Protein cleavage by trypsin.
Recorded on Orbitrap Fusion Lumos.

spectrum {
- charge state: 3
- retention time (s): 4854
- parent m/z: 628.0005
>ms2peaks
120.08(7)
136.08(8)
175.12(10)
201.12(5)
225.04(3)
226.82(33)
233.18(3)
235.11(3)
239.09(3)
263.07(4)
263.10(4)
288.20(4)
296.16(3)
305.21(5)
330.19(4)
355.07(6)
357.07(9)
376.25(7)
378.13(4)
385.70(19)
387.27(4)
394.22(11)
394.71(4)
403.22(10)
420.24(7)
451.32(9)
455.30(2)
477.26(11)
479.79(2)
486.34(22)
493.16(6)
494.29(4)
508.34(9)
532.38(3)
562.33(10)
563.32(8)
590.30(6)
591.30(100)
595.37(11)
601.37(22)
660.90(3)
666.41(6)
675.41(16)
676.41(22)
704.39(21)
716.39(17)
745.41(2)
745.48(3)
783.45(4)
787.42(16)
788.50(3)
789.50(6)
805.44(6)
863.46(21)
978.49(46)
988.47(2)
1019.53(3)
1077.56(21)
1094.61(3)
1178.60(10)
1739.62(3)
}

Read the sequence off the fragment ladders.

The precursor is at m/z 628.0005, its charge is 3+, and its neutral mass is 1880.980 Da.

y ladder, starting at 19.018 for water plus a proton, read from the C-terminus:
y1 175.12: +156.10 = R
y2 288.20: +113.08 = L/I
y3 387.27: +99.07 = V
y4 486.34: +99.07 = V
y5 601.37: +115.03 = D
y6 716.39: +115.02 = D
y7 863.46: +147.07 = F
y8 978.49: +115.03 = D
y9 1077.56: +99.07 = V
y10 1178.60: +101.04 = T
Remainder from the last y ion to MH+: 703.39 = a gap (residues unknown)

b fragments, read from the N-terminus, starting with one proton (1.007):
b1 420.24: +419.23 = D with the terminal +304.21
b2 477.26: +57.02 = G
b3 591.30: +114.04 = N
b4 704.39: +113.09 = L/I
b5 805.44: +101.05 = T
b7 1019.53: +214.09 = a gap that fits D + V (order open)

[+304.2071]-DGNITVDFDDVVIR matches; calculated mass 1880.980 Da. The steps do not tell L from I, so the letters chosen there are not shown by the ladders.

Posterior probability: 0.99
Marked peaks: 120.08 -> immonium F | 175.12 -> y1 | 201.12 -> internal TV | 235.11 -> internal DF-CO | 263.10 -> internal DF | 288.20 -> y2 | 305.21 -> whole tag | 378.13 -> internal DFD | 387.27 -> y3 | 420.24 -> b1 | 477.26 -> b2 | 486.34 -> y4 | 493.16 -> internal DFDD | 563.32 -> a3 | 591.30 -> b3 | 601.37 -> y5 | 704.39 -> b4 | 716.39 -> y6 | 787.42 -> b5-H2O | 805.44 -> b5 | 863.46 -> y7 | 978.49 -> y8 | 1019.53 -> b7 | 1077.56 -> y9 | 1178.60 -> y10